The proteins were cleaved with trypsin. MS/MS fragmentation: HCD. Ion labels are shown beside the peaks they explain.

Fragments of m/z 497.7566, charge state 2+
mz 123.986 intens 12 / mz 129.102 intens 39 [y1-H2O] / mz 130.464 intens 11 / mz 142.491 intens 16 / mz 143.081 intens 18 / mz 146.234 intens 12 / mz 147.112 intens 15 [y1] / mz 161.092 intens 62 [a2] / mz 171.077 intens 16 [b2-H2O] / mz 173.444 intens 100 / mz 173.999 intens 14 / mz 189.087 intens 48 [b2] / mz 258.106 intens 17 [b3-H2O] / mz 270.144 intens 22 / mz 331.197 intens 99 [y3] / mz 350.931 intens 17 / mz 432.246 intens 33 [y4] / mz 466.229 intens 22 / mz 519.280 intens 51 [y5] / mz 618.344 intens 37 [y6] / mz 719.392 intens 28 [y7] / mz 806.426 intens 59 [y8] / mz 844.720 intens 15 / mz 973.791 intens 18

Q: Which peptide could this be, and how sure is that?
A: TSSTVSTPSK
Confidence in the match: 0.99
Not ruled out: none found

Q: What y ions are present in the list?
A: y1, y3, y4, y5, y6, y7 and y8.

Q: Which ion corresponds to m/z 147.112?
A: m/z 147.112 is y1: the last residue (K), charge 1+.

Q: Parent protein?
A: RNA-binding protein 27 (Rbm27, Q5SFM8), residues 883 to 892.

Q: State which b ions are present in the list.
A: b2.